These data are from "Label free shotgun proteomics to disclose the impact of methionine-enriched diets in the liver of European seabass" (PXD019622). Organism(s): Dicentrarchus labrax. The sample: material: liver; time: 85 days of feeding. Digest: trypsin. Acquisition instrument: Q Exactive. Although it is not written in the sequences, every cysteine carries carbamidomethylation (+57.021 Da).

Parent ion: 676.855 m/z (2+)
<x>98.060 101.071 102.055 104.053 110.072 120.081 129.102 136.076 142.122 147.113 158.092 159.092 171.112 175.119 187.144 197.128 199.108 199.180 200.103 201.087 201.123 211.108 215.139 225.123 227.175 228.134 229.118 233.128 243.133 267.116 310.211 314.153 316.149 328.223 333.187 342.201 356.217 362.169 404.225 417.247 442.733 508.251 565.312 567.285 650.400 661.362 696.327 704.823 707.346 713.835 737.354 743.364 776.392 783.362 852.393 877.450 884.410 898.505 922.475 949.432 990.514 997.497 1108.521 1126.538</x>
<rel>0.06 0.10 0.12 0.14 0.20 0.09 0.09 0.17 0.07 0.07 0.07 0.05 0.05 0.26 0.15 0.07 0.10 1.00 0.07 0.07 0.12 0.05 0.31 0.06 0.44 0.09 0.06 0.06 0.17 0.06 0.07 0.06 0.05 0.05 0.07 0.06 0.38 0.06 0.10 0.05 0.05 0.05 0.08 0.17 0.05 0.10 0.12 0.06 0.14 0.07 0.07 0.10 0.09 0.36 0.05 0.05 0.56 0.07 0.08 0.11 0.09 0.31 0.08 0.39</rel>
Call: LIELTSEYAASR (0.99)
Modifications: none | Chemical formula: C59H97N15O21 | Matched intensity: 62% | Protein's organism: Dicentrarchus labrax | Observed mass: 1351.695 Da | Order not shown by the fragments: A10-S11
Peaks accounted for: 199.180 a(2), 884.410 y(8), 227.175 b(2), 1126.538 y(10), 356.217 b(3), 783.362 y(7), 215.139 int(LT), 997.497 y(9), 175.119 y(1), 567.285 y(5), 136.076 immonium Y, 243.133 int(IE), 187.144 int(LT-CO), 696.327 y(6), 102.055 immonium E, 404.225 y(4), 1108.521 y(10)-H2O, 333.187 y(3), 197.128 int(LT-H2O), 158.092 y(1)-NH3, 225.123 int(IE-H2O), 328.223 a(3)